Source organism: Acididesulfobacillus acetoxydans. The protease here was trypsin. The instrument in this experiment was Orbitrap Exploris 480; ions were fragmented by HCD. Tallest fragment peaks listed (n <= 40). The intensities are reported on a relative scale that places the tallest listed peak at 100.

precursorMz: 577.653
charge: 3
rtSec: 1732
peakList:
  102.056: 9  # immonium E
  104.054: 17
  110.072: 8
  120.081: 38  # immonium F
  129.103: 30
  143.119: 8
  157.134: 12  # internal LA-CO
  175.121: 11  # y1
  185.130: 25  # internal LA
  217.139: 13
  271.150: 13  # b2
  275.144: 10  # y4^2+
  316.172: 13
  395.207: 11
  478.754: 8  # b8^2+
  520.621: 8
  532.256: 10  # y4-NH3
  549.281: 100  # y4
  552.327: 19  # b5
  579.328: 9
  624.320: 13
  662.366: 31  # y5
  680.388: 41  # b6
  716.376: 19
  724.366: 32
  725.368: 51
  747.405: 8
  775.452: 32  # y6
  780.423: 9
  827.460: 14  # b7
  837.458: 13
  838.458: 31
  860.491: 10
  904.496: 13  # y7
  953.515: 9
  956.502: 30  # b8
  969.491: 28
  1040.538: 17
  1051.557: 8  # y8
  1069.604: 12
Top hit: NRPLAQFELLPNYR - firm, 99%
PTMs: none
Calculated mass: 1729.9264 Da
Share of listed intensity explained: 54%
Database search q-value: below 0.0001
Source protein: Cysteine synthase (DEACI_0293, A0A8S0X182)
Protein's organism: Acididesulfobacillus acetoxydans
Observed mass: 1729.937 Da
Residues the ladder does not order: N1-R2, P3-A5, P11-Y13